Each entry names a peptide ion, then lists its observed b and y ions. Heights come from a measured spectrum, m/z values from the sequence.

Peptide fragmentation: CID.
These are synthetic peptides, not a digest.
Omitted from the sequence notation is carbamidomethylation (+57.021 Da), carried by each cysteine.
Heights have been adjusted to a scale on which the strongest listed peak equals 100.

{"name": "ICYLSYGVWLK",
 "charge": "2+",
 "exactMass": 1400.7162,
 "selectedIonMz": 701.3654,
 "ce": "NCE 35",
 "data": [[1288.64, 5, "y10"], [1255.62, 6, "b10"], [1142.53, 5, "b9"], [1128.61, 100, "y9"], [965.55, 46, "y8"], [956.45, 8, "b8"], [857.39, 2, "b7"], [852.46, 55, "y7"], [800.36, 4, "b6"], [765.43, 24, "y6"], [644.82, 29, "y10++"], [637.30, 5, "b5"], [602.37, 20, "y5"], [550.27, 8, "b4"], [545.34, 4, "y4"], [446.28, 14, "y3"], [437.19, 24, "b3"], [274.12, 20, "b2"], [260.20, 3, "y2"]]}

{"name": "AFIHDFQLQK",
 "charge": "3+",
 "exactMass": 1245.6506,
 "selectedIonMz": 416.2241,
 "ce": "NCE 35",
 "data": [[859.41, 1, "b7"], [778.41, 3, "y6"], [663.38, 2, "y5"], [588.31, 18, "y9++"], [584.28, 3, "b5"], [550.78, 3, "b9++"], [516.31, 6, "y4"], [514.78, 100, "y8++"], [486.75, 5, "b8++"], [469.26, 2, "b4"], [458.24, 11, "y7++"], [430.21, 5, "b7++"], [389.71, 5, "y6++"], [388.26, 20, "y3"], [366.18, 5, "b6++"], [332.20, 4, "b3"], [292.64, 1, "b5++"], [275.17, 2, "y2"], [258.66, 2, "y4++"], [235.13, 1, "b4++"], [219.11, 18, "b2"], [194.63, 1, "y3++"], [147.11, 5, "y1"]]}

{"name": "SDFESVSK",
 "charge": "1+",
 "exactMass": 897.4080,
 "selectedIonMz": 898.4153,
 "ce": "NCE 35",
 "data": [[811.38, 1, "y7"], [752.31, 11, "b7"], [696.36, 100, "y6"], [665.28, 9, "b6"], [566.21, 13, "b5"], [549.29, 5, "y5"], [479.18, 9, "b4"], [420.25, 26, "y4"], [350.13, 3, "b3"], [333.21, 5, "y3"]]}

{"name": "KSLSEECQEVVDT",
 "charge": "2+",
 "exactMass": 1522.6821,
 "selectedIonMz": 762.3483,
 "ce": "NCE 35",
 "data": [[1289.60, 40, "b11"], [1195.48, 3, "y10"], [1190.54, 71, "b10"], [1108.45, 2, "y9"], [1091.47, 21, "b9"], [979.40, 4, "y8"], [962.42, 12, "b8"], [850.36, 6, "y7"], [834.37, 8, "b7"], [702.82, 95, "b12++"], [690.33, 5, "y6"], [674.34, 14, "b6"], [645.31, 100, "b11++"], [595.77, 85, "b10++"], [562.27, 3, "y5"], [546.24, 19, "b9++"], [545.29, 12, "b5"], [433.23, 3, "y4"], [417.69, 2, "b7++"], [416.25, 2, "b4"], [334.16, 8, "y3"], [329.22, 2, "b3"], [235.09, 4, "y2"]]}

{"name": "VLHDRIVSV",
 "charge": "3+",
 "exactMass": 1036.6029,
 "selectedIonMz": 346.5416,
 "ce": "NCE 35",
 "data": [[469.77, 3, "y8++"], [460.77, 100, "b8++"], [417.27, 19, "y4"], [367.72, 2, "b6++"], [205.12, 4, "y2"], [118.09, 3, "y1"]]}

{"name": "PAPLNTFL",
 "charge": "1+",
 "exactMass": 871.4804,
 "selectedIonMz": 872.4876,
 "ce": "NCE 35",
 "data": [[775.43, 3, "y7"], [741.39, 25, "b7"], [704.40, 100, "y6"], [594.32, 7, "b6"], [494.26, 2, "y4"], [493.28, 7, "b5"], [379.23, 4, "b4"]]}

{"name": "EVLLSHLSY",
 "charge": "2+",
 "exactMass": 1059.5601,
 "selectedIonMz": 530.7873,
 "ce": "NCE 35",
 "data": [[879.49, 42, "b8"], [832.46, 37, "y7"], [792.46, 9, "b7"], [719.37, 46, "y6"], [679.38, 4, "b6"], [606.29, 100, "y5"], [542.32, 1, "b5"], [519.26, 12, "y4"], [466.27, 3, "y8++"], [455.29, 7, "b4"], [440.25, 15, "b8++"], [416.73, 38, "y7++"], [382.20, 5, "y3"], [360.19, 4, "y6++"], [342.20, 10, "b3"], [269.11, 17, "y2"], [229.12, 14, "b2"], [182.08, 51, "y1"]]}

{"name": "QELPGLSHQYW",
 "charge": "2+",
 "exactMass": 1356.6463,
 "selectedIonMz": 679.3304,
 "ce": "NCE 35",
 "data": [[1229.59, 16, "y10"], [1153.56, 24, "b10"], [1100.55, 32, "y9"], [990.50, 5, "b9"], [987.47, 100, "y8"], [890.42, 8, "y7"], [862.44, 5, "b8"], [833.39, 5, "y6"], [725.38, 5, "b7"], [720.31, 45, "y5"], [638.35, 13, "b6"], [633.28, 13, "y4"], [615.30, 5, "y10++"], [577.29, 100, "b10++"], [550.78, 13, "y9++"], [525.27, 5, "b5"], [496.22, 8, "y3"], [494.24, 89, "y8++"], [468.25, 3, "b4"], [417.20, 3, "y6++"], [371.19, 39, "b3"], [368.16, 13, "y2"], [258.11, 16, "b2"], [205.10, 11, "y1"]]}

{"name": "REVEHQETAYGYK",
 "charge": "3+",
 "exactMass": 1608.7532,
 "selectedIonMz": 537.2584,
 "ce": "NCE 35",
 "data": [[959.45, 12, "y8"], [908.42, 1, "b7"], [831.39, 38, "y7"], [779.38, 2, "b6"], [732.33, 7, "b12++"], [727.33, 3, "y12++"], [702.35, 27, "y6"], [662.81, 1, "y11++"], [651.32, 100, "b5"], [622.29, 8, "b10++"], [613.28, 4, "y10++"], [601.30, 9, "y5"], [548.76, 4, "y9++"], [540.76, 5, "b9++"], [530.26, 9, "y4"], [514.26, 26, "b4"], [505.24, 8, "b8++"], [480.23, 10, "y8++"], [454.71, 30, "b7++"], [390.19, 33, "b6++"], [385.22, 4, "b3"], [367.20, 11, "y3"], [351.68, 2, "y6++"], [326.16, 17, "b5++"], [310.18, 3, "y2"], [286.15, 2, "b2"]]}

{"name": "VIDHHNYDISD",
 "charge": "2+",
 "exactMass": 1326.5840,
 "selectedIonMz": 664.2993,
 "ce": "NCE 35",
 "data": [[1115.44, 6, "y9"], [1107.52, 23, "b9"], [1000.41, 4, "y8"], [994.44, 25, "b8"], [879.41, 13, "b7"], [863.35, 2, "y7"], [726.29, 2, "y6"], [716.35, 5, "b6"], [614.77, 6, "y10++"], [612.25, 4, "y5"], [602.30, 8, "b5"], [597.78, 61, "b10++"], [558.22, 5, "y9++"], [554.26, 100, "b9++"], [500.71, 3, "y8++"], [497.72, 90, "b8++"], [465.25, 1, "b4"], [449.19, 4, "y4"], [440.21, 4, "b7++"], [358.68, 1, "b6++"], [334.16, 3, "y3"], [328.19, 3, "b3"], [221.08, 7, "y2"], [213.16, 1, "b2"]]}